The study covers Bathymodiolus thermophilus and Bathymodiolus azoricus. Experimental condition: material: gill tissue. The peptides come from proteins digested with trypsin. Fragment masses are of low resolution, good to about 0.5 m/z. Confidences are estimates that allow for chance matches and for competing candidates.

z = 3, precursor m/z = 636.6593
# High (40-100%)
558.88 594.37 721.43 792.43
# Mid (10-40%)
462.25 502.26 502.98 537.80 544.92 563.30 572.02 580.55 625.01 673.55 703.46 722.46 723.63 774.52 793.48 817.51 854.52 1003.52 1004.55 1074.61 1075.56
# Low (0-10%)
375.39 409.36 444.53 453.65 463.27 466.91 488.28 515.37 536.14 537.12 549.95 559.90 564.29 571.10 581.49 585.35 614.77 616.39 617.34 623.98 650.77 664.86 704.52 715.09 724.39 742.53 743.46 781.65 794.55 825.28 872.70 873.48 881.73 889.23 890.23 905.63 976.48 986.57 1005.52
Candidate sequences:
  MN[+0.9840]KSELIDAIASATDLSK	85%
Modified residues: deamidation on N2
Formula: C80H138N20O31S
Theoretical neutral mass: 1906.9558 Da
Precursor error: +0.2 ppm
Matched intensity: 65%
Bonds covered: 8 of 17
Observed mass: 1906.956 Da
What each peak is:
409.36  b7²⁺
462.25  y4 or b4
466.91  b8²⁺
502.26  b9²⁺
558.88  b10²⁺
563.30  y5
564.29  y5 isotope
585.35  b11-H2O²⁺
594.37  b11²⁺
616.39  y6-H2O
673.55  b13²⁺
703.46  y7-H2O
721.43  y7
722.46  y7 isotope
774.52  y8-H2O
781.65  b15²⁺
792.43  y8
793.48  y8 isotope
817.51  b7
889.23  y17²⁺
905.63  y9
976.48  y10
1003.52  b9
1004.55  b9 isotope
1074.61  y11-NH3
1075.56  y11-NH3 isotope